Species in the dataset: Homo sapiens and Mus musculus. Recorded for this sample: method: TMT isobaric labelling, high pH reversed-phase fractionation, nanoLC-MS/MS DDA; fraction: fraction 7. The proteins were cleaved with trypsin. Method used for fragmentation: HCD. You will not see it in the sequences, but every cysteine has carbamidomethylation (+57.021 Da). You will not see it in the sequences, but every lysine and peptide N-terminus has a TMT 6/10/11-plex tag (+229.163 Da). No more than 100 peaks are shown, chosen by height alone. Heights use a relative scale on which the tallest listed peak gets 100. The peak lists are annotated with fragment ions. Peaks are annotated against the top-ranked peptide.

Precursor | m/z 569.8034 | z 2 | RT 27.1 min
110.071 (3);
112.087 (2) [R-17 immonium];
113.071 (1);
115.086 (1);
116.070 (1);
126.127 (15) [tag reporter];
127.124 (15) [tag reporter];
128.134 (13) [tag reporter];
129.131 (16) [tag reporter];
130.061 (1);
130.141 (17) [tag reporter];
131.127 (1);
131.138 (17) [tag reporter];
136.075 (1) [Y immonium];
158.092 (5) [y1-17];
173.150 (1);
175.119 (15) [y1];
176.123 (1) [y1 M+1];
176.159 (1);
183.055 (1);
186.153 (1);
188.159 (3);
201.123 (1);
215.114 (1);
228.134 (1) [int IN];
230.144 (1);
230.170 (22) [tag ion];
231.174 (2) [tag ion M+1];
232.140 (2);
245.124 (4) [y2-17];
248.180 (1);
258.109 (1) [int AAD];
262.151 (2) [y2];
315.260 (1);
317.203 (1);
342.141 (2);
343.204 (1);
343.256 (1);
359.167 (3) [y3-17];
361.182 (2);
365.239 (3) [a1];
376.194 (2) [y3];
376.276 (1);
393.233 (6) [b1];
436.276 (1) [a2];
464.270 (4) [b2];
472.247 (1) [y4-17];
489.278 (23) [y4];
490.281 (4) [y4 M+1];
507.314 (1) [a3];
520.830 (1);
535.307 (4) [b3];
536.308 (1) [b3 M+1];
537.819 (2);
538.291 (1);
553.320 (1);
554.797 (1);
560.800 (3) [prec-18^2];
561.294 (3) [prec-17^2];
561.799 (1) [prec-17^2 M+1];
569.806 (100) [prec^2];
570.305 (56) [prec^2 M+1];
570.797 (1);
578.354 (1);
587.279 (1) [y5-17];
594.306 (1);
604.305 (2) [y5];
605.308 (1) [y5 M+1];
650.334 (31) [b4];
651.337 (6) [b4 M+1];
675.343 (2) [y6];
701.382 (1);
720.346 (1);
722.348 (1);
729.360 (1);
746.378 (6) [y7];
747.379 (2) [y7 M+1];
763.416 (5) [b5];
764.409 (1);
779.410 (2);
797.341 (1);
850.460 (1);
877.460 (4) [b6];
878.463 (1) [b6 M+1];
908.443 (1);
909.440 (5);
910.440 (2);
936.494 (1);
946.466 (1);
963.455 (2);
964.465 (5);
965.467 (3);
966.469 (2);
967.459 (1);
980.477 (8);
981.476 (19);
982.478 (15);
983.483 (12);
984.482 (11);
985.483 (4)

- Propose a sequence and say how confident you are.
  YAADINSR (confident, 99%)